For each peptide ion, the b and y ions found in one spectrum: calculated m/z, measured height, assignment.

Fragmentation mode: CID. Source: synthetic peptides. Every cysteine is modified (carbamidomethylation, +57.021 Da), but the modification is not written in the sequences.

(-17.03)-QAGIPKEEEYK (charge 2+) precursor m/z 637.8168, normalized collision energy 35
- 310.176 | 23 <y2>;
- 353.182 | 4 <b4>;
- 439.219 | 2 <y3>;
- 461.729 | 56 <y7 2+>;
- 518.271 | 1 <y8 2+>;
- 546.782 | 2 <y9 2+>;
- 568.261 | 6 <y4>;
- 697.304 | 12 <y5>;
- 707.372 | 3 <b7>;
- 825.399 | 6 <y6>;
- 836.415 | 3 <b8>;
- 922.452 | 100 <y7>;
- 965.457 | 12 <b9>;
- 1128.521 | 1 <b10>

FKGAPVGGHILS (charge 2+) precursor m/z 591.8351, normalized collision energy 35
- 219.134 | 2 <y2>;
- 276.171 | 9 <b2>;
- 404.229 | 12 <b4>;
- 426.230 | 9 <b9 2+>;
- 469.277 | 27 <y4>;
- 482.772 | 48 <b10 2+>;
- 518.301 | 3 <y11 2+>;
- 526.298 | 13 <y5>;
- 539.314 | 100 <b11 2+>;
- 583.320 | 10 <y6>;
- 600.350 | 4 <b6>;
- 657.372 | 2 <b7>;
- 682.388 | 1 <y7>;
- 714.393 | 2 <b8>;
- 779.441 | 46 <y8>;
- 850.478 | 3 <y9>;
- 851.452 | 10 <b9>;
- 907.500 | 34 <y10>;
- 964.536 | 10 <b10>

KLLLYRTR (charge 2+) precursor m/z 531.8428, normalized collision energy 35
- 175.119 | 29 <y1>;
- 242.186 | 12 <b2>;
- 276.167 | 17 <y2>;
- 298.169 | 2 <y4 2+>;
- 316.213 | 2 <b5 2+>;
- 354.711 | 7 <y5 2+>;
- 355.270 | 16 <b3>;
- 394.263 | 5 <b6 2+>;
- 411.253 | 82 <y6 2+>;
- 432.268 | 18 <y3>;
- 444.787 | 7 <b7 2+>;
- 468.354 | 100 <b4>;
- 595.331 | 44 <y4>;
- 631.418 | 7 <b5>;
- 708.415 | 43 <y5>;
- 787.519 | 21 <b6>;
- 821.499 | 48 <y6>;
- 888.567 | 22 <b7>;
- 934.583 | 20 <y7>

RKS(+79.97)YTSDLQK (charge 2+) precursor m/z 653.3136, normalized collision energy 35
- 275.171 | 9 <y2>;
- 285.203 | 60 <b2>;
- 388.255 | 100 <y3>;
- 402.176 | 2 <b6 2+>;
- 427.716 | 1 <y7 2+>;
- 452.202 | 3 <b3>;
- 459.689 | 4 <b7 2+>;
- 503.282 | 14 <y4>;
- 511.216 | 2 <y8 2+>;
- 516.232 | 4 <b8 2+>;
- 575.263 | 7 <y9 2+>;
- 580.261 | 29 <b9 2+>;
- 590.314 | 23 <y5>;
- 615.265 | 6 <b4>;
- 691.362 | 14 <y6>;
- 716.313 | 4 <b5>;
- 803.345 | 9 <b6>;
- 854.425 | 56 <y7>;
- 918.372 | 63 <b7>;
- 1021.424 | 42 <y8>;
- 1031.456 | 17 <b8>;
- 1149.519 | 2 <y9>;
- 1159.514 | 23 <b9>

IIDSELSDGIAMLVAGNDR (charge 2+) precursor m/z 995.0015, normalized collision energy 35
- 342.202 | 3 <b3>;
- 404.189 | 3 <y3>;
- 429.234 | 1 <b4>;
- 461.210 | 26 <y4>;
- 530.284 | 2 <y10 2+>;
- 532.247 | 64 <y5>;
- 558.277 | 7 <b5>;
- 616.309 | 1 <y12 2+>;
- 631.316 | 47 <y6>;
- 671.361 | 9 <b6>;
- 716.367 | 2 <y14 2+>;
- 744.400 | 47 <y7>;
- 758.393 | 5 <b7>;
- 780.888 | 3 <y15 2+>;
- 824.404 | 5 <y16 2+>;
- 873.420 | 16 <b8>;
- 875.440 | 40 <y8>;
- 881.917 | 3 <y17 2+>;
- 930.441 | 20 <b9>;
- 938.459 | 6 <y18 2+>;
- 946.477 | 100 <y9>;
- 1043.526 | 28 <b10>;
- 1059.562 | 8 <y10>;
- 1114.563 | 24 <b11>;
- 1116.583 | 30 <y11>;
- 1231.610 | 19 <y12>;
- 1245.603 | 22 <b12>;
- 1318.642 | 29 <y13>;
- 1358.687 | 19 <b13>;
- 1431.726 | 11 <y14>;
- 1457.756 | 24 <b14>;
- 1528.793 | 15 <b15>;
- 1560.769 | 1 <y15>;
- 1585.814 | 3 <b16>;
- 1699.857 | 2 <b17>;
- 1814.884 | 2 <b18>

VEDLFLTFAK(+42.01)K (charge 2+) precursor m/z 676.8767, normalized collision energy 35
- 229.118 | 15 <b2>;
- 317.218 | 15 <y2>;
- 344.145 | 30 <b3>;
- 375.231 | 1 <y6 2+>;
- 388.255 | 28 <y3>;
- 457.229 | 26 <b4>;
- 505.308 | 7 <y8 2+>;
- 535.324 | 74 <y4>;
- 562.821 | 6 <y9 2+>;
- 603.824 | 5 <b10 2+>;
- 604.298 | 49 <b5>;
- 627.342 | 14 <y10 2+>;
- 636.372 | 98 <y5>;
- 717.382 | 53 <b6>;
- 749.456 | 100 <y6>;
- 818.429 | 31 <b7>;
- 896.524 | 93 <y7>;
- 965.498 | 14 <b8>;
- 1009.608 | 14 <y8>;
- 1036.535 | 10 <b9>;
- 1124.635 | 54 <y9>;
- 1206.641 | 40 <b10>;
- 1253.678 | 2 <y10>

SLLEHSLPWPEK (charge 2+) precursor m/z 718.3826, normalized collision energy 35
- 276.155 | 3 <y2>;
- 314.207 | 7 <b3>;
- 373.208 | 84 <y3>;
- 443.250 | 7 <b4>;
- 497.261 | 28 <y8 2+>;
- 532.282 | 1 <b9 2+>;
- 559.287 | 11 <y4>;
- 561.783 | 7 <y9 2+>;
- 580.309 | 30 <b5>;
- 618.325 | 45 <y10 2+>;
- 645.330 | 3 <b11 2+>;
- 656.340 | 100 <y5>;
- 667.341 | 24 <b6>;
- 674.867 | 11 <y11 2+>;
- 769.424 | 26 <y6>;
- 780.425 | 61 <b7>;
- 856.456 | 58 <y7>;
- 877.478 | 7 <b8>;
- 993.515 | 64 <y8>;
- 1063.557 | 97 <b9>;
- 1122.558 | 26 <y9>;
- 1160.610 | 1 <b10>;
- 1235.642 | 12 <y10>;
- 1289.652 | 16 <b11>

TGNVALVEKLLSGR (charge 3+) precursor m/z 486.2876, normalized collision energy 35
- 159.076 | 6 <b2>;
- 216.632 | 1 <y4 2+>;
- 232.140 | 2 <y2>;
- 273.119 | 11 <b3>;
- 319.172 | 15 <y3>;
- 337.221 | 3 <y6 2+>;
- 372.188 | 11 <b4>;
- 401.743 | 4 <y7 2+>;
- 432.257 | 13 <y4>;
- 443.225 | 4 <b5>;
- 451.277 | 13 <y8 2+>;
- 456.761 | 2 <b9 2+>;
- 507.819 | 24 <y9 2+>;
- 513.303 | 5 <b10 2+>;
- 543.338 | 56 <y10 2+>;
- 545.341 | 7 <y5>;
- 556.309 | 4 <b6>;
- 569.845 | 2 <b11 2+>;
- 592.872 | 32 <y11 2+>;
- 613.361 | 2 <b12 2+>;
- 641.872 | 5 <b13 2+>;
- 649.893 | 100 <y12 2+>;
- 655.377 | 2 <b7>;
- 673.436 | 1 <y6>;
- 678.404 | 29 <y13 2+>;
- 784.420 | 1 <b8>;
- 912.515 | 1 <b9>;
- 1025.599 | 2 <b10>